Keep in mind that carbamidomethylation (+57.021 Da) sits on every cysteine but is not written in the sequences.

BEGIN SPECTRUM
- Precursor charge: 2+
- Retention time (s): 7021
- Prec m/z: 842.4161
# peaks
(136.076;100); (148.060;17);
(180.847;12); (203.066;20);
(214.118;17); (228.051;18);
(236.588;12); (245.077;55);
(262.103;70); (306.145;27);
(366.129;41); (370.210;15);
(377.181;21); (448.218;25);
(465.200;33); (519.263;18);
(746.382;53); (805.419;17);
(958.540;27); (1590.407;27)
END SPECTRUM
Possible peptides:
1. AAYAAANLLVSDYVNE (prob. 0.99)
Modified residues: none
Cleavages seen: 7 of 15
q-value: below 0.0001
Measured neutral mass: 1682.818 Da
Order not shown by the fragments: A1-Y3, A6-L8, L9-V10, S11-V14
Peak assignments:
  136.076 imm(Y)
  148.060 y1
  203.066 int(SD)
  214.118 int(VN)
  245.077 y2-NH3
  262.103 y2
  306.145 b3
  366.129 int(SDY)
  370.210 int(AANL)
  377.181 b4
  448.218 b5
  465.200 int(VSDY)
  746.382 b8
  958.540 b10

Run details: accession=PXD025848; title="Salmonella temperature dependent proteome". Species of origin: Salmonella enterica subsp. enterica serovar Typhimurium str. 14028S. Late-log cells lysed in 9.3 M urea; DTT reduction, iodoacetamide alkylation, LysC/trypsin digestion; nano-LC on PepMap C18 (50 cm, 180 min gradient) with Q Exactive Plus, data-dependent MS/MS, label-free quantification. The sample: strain: 14028s (NCTC 12023); genotype: wild type; material: whole cell lysate; treatment: growth temperature 20 °C; medium: LB medium. The enzyme used for digestion was trypsin.